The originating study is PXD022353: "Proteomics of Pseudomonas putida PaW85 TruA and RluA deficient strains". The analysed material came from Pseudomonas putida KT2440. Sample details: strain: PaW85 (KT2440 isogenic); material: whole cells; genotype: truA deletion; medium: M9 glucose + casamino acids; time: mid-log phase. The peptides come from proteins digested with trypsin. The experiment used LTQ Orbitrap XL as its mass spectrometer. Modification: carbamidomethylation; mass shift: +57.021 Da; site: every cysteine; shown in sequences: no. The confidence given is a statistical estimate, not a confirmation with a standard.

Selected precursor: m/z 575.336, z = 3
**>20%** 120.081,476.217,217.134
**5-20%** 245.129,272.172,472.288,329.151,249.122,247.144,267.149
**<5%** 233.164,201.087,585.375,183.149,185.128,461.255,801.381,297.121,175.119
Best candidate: LAPLPLMFQQISIPR
Assignment confidence: fairly confident, 90%
Elemental formula: C81H134N20O19S; Monoisotopic mass: 1722.9855 Da; Share of listed intensity explained: 53%; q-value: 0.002; Protein: Uncharacterized protein YhjG (yhjG, Q88DG8); Organism: Pseudomonas putida; Measured neutral mass: 1722.986 Da
Interpreted peaks: 120.081 immonium F | 175.119 y1 | 185.128 b2 | 272.172 y2 | 472.288 y4 | 585.375 y5